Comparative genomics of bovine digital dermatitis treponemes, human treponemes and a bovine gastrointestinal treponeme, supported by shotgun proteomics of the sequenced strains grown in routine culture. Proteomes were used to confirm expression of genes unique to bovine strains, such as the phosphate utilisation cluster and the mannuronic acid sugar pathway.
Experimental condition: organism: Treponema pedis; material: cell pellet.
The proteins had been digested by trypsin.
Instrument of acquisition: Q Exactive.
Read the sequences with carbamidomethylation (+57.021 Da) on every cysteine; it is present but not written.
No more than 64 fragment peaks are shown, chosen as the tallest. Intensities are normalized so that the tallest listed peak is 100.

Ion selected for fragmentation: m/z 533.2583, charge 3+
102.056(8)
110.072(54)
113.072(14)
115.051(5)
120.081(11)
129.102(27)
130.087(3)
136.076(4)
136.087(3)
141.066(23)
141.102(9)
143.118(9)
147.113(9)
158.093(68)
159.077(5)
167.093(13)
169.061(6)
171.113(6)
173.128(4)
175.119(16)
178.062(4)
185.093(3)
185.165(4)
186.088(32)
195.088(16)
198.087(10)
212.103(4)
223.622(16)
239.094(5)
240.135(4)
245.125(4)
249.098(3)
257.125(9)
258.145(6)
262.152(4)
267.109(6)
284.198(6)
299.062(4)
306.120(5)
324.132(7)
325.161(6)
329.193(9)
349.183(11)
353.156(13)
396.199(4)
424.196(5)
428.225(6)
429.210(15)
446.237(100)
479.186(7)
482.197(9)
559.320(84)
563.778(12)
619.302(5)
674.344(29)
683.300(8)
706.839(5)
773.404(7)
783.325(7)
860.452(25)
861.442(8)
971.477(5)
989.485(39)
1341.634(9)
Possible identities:
1) NAASAGHESVDIPSSR (0.99)
Monoisotopic mass: 1596.7492 Da
Precursor error: +2.4 ppm
Matched intensity: 76%
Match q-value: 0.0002
Protein: Small ribosomal subunit protein uS8 (rpsH, S6A259)
Order not fixed by the main ion series: N1-A2, S4-G6
Assigned peaks: imm. E = 102.056; imm. H = 110.072; int(AS-H2O) = 141.066; a2 = 158.093; int(AS) = 159.077; int(GH-CO) = 167.093; b2-NH3 = 169.061; y1 = 175.119; int(PS) = 185.093; b2 = 186.088; int(GH) = 195.088; y4^2 = 223.622; y2-NH3 = 245.125; int(HE-H2O) = 249.098; b3 = 257.125; y2 = 262.152; int(HE) = 267.109; int(GHE-H2O) = 306.120; int(GHE) = 324.132; y3 = 349.183; int(SAGH) = 353.156; y4-H2O = 428.225; y4-NH3 = 429.210; y4 = 446.237; y5 = 559.320; y10^2 = 563.778; y12-NH3^2 = 619.302; y6 = 674.344; y14^2 = 706.839; y7 = 773.404; y8 = 860.452; y9-H2O = 971.477; y9 = 989.485; y13 = 1341.634